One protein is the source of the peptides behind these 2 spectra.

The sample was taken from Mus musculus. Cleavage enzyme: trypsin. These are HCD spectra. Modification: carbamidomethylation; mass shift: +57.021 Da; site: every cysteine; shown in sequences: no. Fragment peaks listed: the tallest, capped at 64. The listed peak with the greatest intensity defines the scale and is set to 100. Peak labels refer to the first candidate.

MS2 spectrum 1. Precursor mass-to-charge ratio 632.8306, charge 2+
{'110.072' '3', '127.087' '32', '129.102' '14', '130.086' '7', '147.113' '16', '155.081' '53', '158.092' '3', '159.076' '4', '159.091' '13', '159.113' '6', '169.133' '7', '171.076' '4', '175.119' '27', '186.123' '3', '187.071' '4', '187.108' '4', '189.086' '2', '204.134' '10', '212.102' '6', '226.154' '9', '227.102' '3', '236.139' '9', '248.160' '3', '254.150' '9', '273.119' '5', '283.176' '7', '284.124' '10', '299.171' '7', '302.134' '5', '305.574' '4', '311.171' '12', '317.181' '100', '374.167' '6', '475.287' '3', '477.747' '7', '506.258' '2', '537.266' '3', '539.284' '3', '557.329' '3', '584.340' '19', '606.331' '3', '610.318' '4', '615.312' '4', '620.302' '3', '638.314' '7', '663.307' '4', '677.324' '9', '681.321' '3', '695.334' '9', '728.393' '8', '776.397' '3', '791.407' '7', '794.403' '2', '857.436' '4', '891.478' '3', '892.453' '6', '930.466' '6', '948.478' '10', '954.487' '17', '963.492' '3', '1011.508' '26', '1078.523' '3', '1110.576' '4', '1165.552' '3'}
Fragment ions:
ion	m/z
y(1) +K	147.113
y(2) +G	204.134
y(3) +P[Oxidation]	317.181
y(6) +PGI	584.340
y(8) +GS	728.393
y(9) +E	857.436
y(10) +P	954.487
y(10)++	477.747
y(11) +G	1011.508
y(11)++	506.258
y(12) +V	1110.576
b(2) +GP	155.081
b(3) +V	254.150
b(4) +G	311.171
b(6) +PE	537.266
b(8) +GS	681.321
b(11) +PGI	948.478
y(1)-H2O	129.102
y(1)-NH3	130.086
y(2)-H2O	186.123
y(2)-NH3	187.108
y(3)-H2O	299.171
b(3)-H2O	236.139
b(8)-H2O	663.307
b(11)-H2O	930.466
a(2)	127.087
a(3)	226.154
a(4)	283.176
int EG-CO	159.076
int P[Oxidation]G	171.076
int EG	187.071
int PE	227.102
int GPE	284.124
Putative peptide: GPVGPEGSPGIP[Oxidation]GK (confidence 90%)

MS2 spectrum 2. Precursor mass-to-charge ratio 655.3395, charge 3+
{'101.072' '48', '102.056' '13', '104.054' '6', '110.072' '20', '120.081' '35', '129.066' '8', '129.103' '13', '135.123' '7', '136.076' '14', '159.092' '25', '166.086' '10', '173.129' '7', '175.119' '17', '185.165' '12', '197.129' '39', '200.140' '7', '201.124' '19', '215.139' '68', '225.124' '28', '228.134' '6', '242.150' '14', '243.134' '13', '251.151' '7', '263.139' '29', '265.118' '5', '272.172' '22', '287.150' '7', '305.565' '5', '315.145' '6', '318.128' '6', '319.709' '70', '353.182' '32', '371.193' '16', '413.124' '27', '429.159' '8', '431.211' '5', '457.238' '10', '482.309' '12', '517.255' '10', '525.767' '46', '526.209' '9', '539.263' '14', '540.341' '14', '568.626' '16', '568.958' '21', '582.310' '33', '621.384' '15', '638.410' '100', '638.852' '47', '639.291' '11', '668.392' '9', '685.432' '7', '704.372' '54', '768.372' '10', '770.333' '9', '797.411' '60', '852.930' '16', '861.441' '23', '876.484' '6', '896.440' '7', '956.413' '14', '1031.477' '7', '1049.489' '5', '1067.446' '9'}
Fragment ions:
ion	m/z
y(1) +R	175.119
y(2) +P	272.172
y(5) +PLR	638.410
y(5)++	319.709
y(7)++ +CD	457.238
y(8)++ +H	525.767
y(9)++ +I	582.310
y(10)++ +L	638.852
y(11)++ +M	704.372
y(12)++ +W	797.411
y(13)++ +Q	861.441
b(2) +EL	243.134
b(3) +Q	371.193
y(5)-NH3	621.384
y(7)-NH3	896.440
y(8)-NH3++	517.255
y(13)-NH3++	852.930
b(2)-H2O	225.124
b(3)-H2O	353.182
b(4)-H2O	539.263
a(1)	102.056
a(2)	215.139
int LQ	242.150
int IH	251.151
int QW-CO	287.150
int QW	315.145
int WM	318.128
int HCD	413.124
int WML	431.211
int IHCD	526.209
Imm-Q	101.072
Imm-M	104.054
Imm-H	110.072
Imm-W	159.092
Putative peptide: ELQWMLIHCDPLRPR (confidence 99%)

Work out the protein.
Collagen alpha-1(IX) chain (Col9a1, Q05722).

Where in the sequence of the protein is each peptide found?
ELQWMLIHCDPLRPR (234-248), GPVGPEGSPGIPGK (628-641).

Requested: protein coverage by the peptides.
29 of the 921 residues, or 3%.